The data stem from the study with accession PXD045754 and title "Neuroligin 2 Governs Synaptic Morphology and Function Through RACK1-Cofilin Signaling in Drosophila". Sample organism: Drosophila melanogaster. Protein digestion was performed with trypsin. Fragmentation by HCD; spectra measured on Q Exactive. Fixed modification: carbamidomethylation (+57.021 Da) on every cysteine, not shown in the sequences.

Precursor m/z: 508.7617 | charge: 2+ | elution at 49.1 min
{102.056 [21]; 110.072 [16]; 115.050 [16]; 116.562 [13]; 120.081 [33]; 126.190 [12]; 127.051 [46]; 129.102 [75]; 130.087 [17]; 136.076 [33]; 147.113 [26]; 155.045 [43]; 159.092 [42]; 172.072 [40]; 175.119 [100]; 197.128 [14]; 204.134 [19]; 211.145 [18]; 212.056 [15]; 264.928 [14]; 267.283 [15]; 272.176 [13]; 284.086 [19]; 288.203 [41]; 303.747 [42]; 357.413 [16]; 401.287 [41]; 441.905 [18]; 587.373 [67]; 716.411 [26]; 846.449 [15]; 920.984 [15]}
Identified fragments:
175.119: y1 +R
288.203: y2 +I
401.287: y3 +L
587.373: y4 +W
716.411: y5 +E
172.072: b2 +GN
155.045: b2-NH3
284.086: b3-NH3
102.056: imm. E
159.092: imm. W
Best candidate: GNEEWLIR, probability 0.99
PTMs: none
Molecular formula: C45H69N13O14
Share of listed intensity explained: 47%
Bonds covered: 6 of 7
Observed mass: 1015.509 Da
Residues whose order the peaks leave open: G1-N2